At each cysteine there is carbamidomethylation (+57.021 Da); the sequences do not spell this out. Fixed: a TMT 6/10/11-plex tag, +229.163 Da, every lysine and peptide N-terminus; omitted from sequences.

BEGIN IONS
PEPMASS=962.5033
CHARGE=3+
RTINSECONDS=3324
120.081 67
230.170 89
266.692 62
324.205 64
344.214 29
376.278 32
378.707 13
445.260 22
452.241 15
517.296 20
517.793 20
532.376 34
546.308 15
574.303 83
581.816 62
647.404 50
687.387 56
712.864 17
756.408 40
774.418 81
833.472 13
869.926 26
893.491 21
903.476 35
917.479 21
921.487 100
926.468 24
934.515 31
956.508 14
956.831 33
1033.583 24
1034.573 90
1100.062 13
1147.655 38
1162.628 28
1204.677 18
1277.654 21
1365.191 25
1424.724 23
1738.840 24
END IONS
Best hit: NTEISFILGQEFDEVTADDRK (99%)
Modified residues: only the fixed ones | Precursor error: +0.7 ppm | Share of listed intensity explained: 94% | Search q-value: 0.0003 | Neutral mass: 2884.488 Da | Residues the ladder does not order: Q10-E11, A17-D18
Peaks accounted for:
- imm(F), 120.08
- cleaved tag, 230.17
- y2(2+), 266.69
- y3(2+), 324.21
- b1, 344.21
- y1, 376.28
- b2, 445.26
- y7(2+), 517.30
- y7(2+) 13C, 517.79
- y2, 532.38
- a3, 546.31
- b3, 574.30
- y8(2+), 581.82
- y3, 647.40
- b4, 687.39
- y10(2+), 712.86
- b5-H2O, 756.41
- b5, 774.42
- y5, 833.47
- y13(2+), 869.93
- a6, 893.49
- b6-H2O, 903.48
- b6, 921.49
- y14(2+), 926.47
- y6, 934.52
- precursor-NH3(3+), 956.83
- y7, 1033.58
- b7, 1034.57
- y17(2+), 1100.06
- b8, 1147.66
- y8, 1162.63
- b9, 1204.68
- y9, 1277.65
- y10, 1424.72
- y13, 1738.84

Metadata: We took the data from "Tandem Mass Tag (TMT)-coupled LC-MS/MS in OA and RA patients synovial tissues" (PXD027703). Sample organism: Homo sapiens. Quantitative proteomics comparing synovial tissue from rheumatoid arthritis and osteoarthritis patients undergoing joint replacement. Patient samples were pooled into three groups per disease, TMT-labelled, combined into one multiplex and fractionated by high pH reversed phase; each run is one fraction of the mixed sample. Conditions of this sample: run type: fraction series; material: synovial tissue; mixed groups: rheumatoid arthritis pools and osteoarthritis pools; extract: high pH reversed-phase peptide fraction. The enzyme used for digestion was trypsin. Acquisition: HCD on Q Exactive.